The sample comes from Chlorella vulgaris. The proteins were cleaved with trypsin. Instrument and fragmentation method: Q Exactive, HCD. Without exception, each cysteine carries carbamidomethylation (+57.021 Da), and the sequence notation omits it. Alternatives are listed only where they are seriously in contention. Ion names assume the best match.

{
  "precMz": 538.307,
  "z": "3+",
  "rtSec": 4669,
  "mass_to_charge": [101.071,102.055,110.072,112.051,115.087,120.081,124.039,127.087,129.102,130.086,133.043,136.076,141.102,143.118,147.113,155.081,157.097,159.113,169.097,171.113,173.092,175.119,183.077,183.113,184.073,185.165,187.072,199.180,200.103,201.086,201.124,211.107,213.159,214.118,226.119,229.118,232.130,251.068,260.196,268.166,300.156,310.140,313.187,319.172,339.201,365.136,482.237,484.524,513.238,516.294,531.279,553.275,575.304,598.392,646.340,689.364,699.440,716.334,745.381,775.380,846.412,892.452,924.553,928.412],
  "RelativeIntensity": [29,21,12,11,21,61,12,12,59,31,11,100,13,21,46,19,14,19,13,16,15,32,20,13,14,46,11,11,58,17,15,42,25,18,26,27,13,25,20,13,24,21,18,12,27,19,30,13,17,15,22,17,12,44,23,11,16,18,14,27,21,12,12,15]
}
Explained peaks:
- 147.113: y(1)
- 260.196: y(2)
- 598.392: y(6)
- 699.440: y(7)
- 924.553: y(9)
- 213.159: b(2)
- 689.364: b(6)
- 129.102: y(1)-H2O
- 130.086: y(1)-NH3
- 185.165: a(2)
- 268.166: internal PGL
- 313.187: internal LAQ
- 339.201: internal PGLA
- 101.071: imm(Q)
- 136.076: imm(Y)
Top candidate: VLAQNYPQTPGLAIK [90%]
Molecular formula: C74H121N19O21; Theoretical neutral mass: 1611.8984 Da; Share of listed intensity explained: 34%; Bonds covered: 6 of 14; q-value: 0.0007; Source protein: TPM domain-containing protein (D9Q98_000109, A0A9D4TXJ1); Position in protein: 115-129; Residues whose order the peaks leave open: V1-L2, A3-Y6, P7-Q8, P10-A13